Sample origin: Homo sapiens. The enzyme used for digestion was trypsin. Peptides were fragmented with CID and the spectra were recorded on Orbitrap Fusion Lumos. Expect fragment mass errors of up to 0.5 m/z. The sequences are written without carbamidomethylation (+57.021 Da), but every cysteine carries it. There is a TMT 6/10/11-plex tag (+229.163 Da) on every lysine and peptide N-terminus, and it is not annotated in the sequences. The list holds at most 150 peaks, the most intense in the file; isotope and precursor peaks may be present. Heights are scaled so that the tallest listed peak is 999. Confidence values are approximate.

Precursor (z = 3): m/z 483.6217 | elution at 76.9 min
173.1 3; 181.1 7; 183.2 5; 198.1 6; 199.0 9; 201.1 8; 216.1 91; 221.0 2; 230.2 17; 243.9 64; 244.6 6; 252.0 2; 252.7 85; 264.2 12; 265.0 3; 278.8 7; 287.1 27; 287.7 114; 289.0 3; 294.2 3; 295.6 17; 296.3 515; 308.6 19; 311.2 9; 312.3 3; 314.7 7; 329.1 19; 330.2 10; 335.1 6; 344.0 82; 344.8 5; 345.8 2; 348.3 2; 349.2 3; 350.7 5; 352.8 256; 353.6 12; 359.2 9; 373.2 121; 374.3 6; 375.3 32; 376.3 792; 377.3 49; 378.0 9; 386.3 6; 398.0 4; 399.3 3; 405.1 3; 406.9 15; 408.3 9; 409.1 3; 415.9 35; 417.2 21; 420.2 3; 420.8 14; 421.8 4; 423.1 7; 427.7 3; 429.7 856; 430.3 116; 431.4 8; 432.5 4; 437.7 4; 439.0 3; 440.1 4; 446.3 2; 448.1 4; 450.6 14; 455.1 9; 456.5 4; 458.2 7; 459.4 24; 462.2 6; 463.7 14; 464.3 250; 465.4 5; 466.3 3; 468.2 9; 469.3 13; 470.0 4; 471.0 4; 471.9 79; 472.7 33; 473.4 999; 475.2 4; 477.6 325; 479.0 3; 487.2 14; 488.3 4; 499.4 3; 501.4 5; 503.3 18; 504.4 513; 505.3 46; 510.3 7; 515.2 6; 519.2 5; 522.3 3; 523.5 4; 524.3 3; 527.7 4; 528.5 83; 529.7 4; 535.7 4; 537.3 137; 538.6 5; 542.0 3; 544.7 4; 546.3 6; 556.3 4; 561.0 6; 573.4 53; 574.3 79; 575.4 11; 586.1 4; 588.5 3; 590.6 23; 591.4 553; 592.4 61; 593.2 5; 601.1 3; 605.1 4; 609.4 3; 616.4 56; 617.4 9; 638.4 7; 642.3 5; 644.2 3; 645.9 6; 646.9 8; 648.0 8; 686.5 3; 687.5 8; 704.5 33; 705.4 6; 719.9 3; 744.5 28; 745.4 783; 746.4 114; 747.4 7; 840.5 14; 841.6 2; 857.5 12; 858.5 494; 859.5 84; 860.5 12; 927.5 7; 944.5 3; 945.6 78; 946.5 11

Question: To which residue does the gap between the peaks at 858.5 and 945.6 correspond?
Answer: The difference is 87.1, which corresponds to serine (S), residue mass 87.0.

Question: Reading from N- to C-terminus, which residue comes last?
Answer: K = lysine.

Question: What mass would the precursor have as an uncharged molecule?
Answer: 1447.843 Da, from (m/z − 1.00728) × 3.

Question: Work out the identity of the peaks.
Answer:
| m/z | ion |
|---|---|
| 252.7 | y2^2 |
| 296.3 | y3^2 |
| 344.0 | y4-H2O^2 |
| 352.8 | y4^2 |
| 373.2 | b4^2 |
| 376.3 | y1 |
| 377.3 | y1 isotope |
| 417.2 | y5^2 |
| 429.7 | b5^2 |
| 430.3 | b2 |
| 431.4 | b2 isotope |
| 464.3 | b6-H2O^2 |
| 473.4 | b6^2 |
| 477.6 | parent-H2O^3 |
| 504.4 | y2 |
| 505.3 | y2 isotope |
| 528.5 | b7-H2O^2 |
| 537.3 | b7^2 |
| 573.4 | y3-H2O |
| 574.3 | y3-NH3 |
| 575.4 | y3-NH3 isotope |
| 591.4 | y3 |
| 592.4 | y3 isotope |
| 616.4 | b3 |
| 617.4 | b3 isotope |
| 704.5 | y4 |
| 705.4 | y4 isotope |
| 745.4 | b4 |
| 746.4 | b4 isotope |
| 858.5 | b5 |
| 859.5 | b5 isotope |
| 945.6 | b6 |
| 946.5 | b6 isotope |

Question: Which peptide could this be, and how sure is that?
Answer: TVWEISQK
Match confidence: 99%
Other candidates: -

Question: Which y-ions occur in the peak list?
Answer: y1, y2, y3, y4 and y5.

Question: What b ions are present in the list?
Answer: b2, b3, b4, b5, b6 and b7.

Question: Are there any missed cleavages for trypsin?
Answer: None were missed.

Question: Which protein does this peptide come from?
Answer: Ribonucleoside-diphosphate reductase large subunit (RRM1, P23921), residues 682 to 689.